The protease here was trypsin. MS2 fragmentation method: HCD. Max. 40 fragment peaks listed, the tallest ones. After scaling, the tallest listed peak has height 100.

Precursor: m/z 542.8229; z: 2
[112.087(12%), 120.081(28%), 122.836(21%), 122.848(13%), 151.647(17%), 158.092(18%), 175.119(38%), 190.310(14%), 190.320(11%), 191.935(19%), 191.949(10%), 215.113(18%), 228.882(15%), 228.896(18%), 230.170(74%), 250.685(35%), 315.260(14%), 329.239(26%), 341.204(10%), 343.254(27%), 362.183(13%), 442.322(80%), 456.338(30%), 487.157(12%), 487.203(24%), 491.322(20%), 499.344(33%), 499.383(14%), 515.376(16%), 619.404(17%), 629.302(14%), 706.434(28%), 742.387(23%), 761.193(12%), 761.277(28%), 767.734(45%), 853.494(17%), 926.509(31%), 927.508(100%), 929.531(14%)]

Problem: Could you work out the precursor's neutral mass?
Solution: 1083.631 Da, the result of (m/z minus 1.00728) times 2.

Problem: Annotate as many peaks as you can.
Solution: 112.087 [immonium R-NH3], 120.081 [immonium F], 158.092 [y1-NH3], 175.119 [y1], 215.113 [y2-NH3], 230.170 [whole tag], 315.260 [a1], 343.254 [b1], 362.183 [y3-NH3], 456.338 [b2], 619.404 [b3], 629.302 [y5], 706.434 [b4], 742.387 [y6], 853.494 [b5]

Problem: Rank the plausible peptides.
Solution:
* (tmt)-LLYSFGR, high

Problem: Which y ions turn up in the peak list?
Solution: y1, y5 and y6.

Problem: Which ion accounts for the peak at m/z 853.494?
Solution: m/z 853.494 is due to b5, that is, the first 5 residues (LLYSF), charge 1+.

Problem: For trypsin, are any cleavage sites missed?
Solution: Missed sites: 0.

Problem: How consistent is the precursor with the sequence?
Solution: Error +3.0 ppm vs. calculated m/z 542.8213.